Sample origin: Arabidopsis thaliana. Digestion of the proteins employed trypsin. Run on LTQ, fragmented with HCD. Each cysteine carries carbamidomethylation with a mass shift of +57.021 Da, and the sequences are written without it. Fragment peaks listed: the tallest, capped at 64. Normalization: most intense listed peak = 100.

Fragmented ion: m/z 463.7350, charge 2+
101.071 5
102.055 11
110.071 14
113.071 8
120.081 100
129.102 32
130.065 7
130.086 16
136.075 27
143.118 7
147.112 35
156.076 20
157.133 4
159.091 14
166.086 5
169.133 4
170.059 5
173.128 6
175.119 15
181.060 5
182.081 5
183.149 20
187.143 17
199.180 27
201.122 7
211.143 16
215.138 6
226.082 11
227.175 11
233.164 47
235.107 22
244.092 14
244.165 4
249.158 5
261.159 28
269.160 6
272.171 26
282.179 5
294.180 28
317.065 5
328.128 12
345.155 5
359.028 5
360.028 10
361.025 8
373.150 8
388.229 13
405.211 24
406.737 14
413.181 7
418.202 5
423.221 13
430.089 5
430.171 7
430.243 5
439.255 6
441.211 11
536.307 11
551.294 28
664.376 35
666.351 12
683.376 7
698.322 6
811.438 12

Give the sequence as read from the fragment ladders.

The precursor at m/z 463.7350 with charge 2+ has a neutral mass of 925.455 Da.

Stepping through the y ions from the C-terminus, beginning from water plus a proton (19.018):
y1 147.112: +128.094 = K
y2 294.180: +147.068 = F
y3 423.221: +129.041 = E
y4 536.307: +113.086 = L/I
y5 683.376: +147.069 = F
Delta mass, final y ion to intact peptide (MH+): 243.09 = perhaps D + Q, or E + N, or G + W (order unknown)

Partial sequence: (243.09 Da)FLEFK. L = Leu or Ile.

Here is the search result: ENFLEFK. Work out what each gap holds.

- EN: calculated 243.086, observed 243.09
Calculated mass 925.455 Da; observed 925.455 Da.

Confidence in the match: secure
Peak identities:
m/z 102.055: a1
m/z 120.081: immonium F
m/z 129.102: y1-18
m/z 130.086: y1-17
m/z 147.112: y1
m/z 226.082: b2-18
m/z 244.092: b2
m/z 294.180: y2
m/z 373.150: b3-18
m/z 405.211: y3-18
m/z 423.221: y3
m/z 536.307: y4
m/z 666.351: y5-17
m/z 683.376: y5